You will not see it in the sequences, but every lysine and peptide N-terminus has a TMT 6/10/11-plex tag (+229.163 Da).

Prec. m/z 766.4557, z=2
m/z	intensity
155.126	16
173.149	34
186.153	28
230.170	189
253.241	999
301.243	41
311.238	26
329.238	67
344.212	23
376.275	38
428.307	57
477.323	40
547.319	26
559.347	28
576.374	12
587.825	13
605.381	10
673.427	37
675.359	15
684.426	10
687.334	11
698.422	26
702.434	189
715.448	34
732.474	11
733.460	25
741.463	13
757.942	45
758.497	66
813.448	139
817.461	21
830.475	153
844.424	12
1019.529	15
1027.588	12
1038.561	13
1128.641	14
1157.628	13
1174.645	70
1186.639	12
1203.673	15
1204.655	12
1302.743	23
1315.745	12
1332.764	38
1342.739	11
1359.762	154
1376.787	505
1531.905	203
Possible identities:
1. VVMRDPQTK - 99%
Formula: C61[13C]8H120N16[15N]2O18S | Theoretical neutral mass: 1530.8958 Da | Precursor error: +0.7 ppm | Share of listed intensity explained: 37% | Cleavages seen: 8 of 8 | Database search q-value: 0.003 | Protein: Heterogeneous nuclear ribonucleoprotein A3 (HNRNPA3, P51991) | Residues: 65-73 | Organism: Homo sapiens | Termini: one end was not made by the enzyme | Order taken from the database: none
Fragment annotation: 230.170 whole tag, 301.243 a_1, 329.238 b_1, 376.275 y_1, 428.307 b_2, 477.323 y_2, 559.347 b_3, 605.381 y_3, 684.426 y_4-H2O, 698.422 b_4-NH3, 702.434 y_4, 715.448 b_4, 757.942 p-NH3 2+, 813.448 b_5-NH3, 817.461 y_5, 830.475 b_5, 1038.561 b_7-NH3, 1186.639 y_8-NH3, 1203.673 y_8, 1531.905 p

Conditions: The biological material was derived from Homo sapiens. Experimental condition: material: colon tissue (tumor and matched normal adjacent tissue); clinical group: colorectal cancer patient; extract: MHC class I immunoprecipitation (W6/32); tmt channels: normal adjacent tissue (126) and tumor (127N). Peptides were produced with trypsin as the protease. Instrument = Orbitrap Exploris 480.